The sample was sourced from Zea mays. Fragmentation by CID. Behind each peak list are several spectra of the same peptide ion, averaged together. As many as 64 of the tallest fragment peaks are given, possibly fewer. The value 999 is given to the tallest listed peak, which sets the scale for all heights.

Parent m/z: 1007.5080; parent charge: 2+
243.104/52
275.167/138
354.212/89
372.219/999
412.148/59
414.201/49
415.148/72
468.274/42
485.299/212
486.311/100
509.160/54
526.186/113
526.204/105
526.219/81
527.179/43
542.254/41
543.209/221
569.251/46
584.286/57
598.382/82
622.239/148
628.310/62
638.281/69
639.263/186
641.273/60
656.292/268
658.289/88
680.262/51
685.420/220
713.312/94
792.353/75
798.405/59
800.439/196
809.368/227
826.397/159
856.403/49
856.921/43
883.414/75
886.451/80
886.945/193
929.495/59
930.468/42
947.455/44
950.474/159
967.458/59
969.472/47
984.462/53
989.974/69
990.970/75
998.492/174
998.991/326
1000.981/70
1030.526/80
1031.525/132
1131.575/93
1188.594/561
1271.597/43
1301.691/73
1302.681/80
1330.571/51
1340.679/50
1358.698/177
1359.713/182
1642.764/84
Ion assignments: 275.167: y2 | 372.219: y3 | 485.299: y4 | 598.382: y5 | 685.420: y6 | 800.439: y7 | 1030.526: y9 | 1131.575: y10 | 1188.594: y11 | 1301.691: y12 | 1358.698: y13 | 886.451: y17 2+ | 950.474: y18 2+ | 243.104: b2 | 415.148: b4 | 543.209: b5 | 656.292: b6 | 713.312: b7 | 826.397: b8 | 883.414: b9 | 984.462: b10 | 1642.764: b16 | 354.212: y3-H2O | 468.274: y4-NH3 | 1340.679: y13-H2O | 526.186: b5-NH3 | 638.281: b6-H2O | 639.263: b6-NH3 | 809.368: b8-NH3 | 798.405: a8 | 998.492: precursor-H2O 2+ | 998.991: precursor-NH3 2+ | 1302.681: y12 iso1 | 1359.713: y13 iso1
Peptide call: NQN[Deamidated]GQLGLGTTEDSLLPQK
Assignment confidence: 95%
Next best: -
Mods: deamidation on N3
Chemical formula: C84H140N24O33
Intensity explained: 73%
Bonds covered: 15 of 18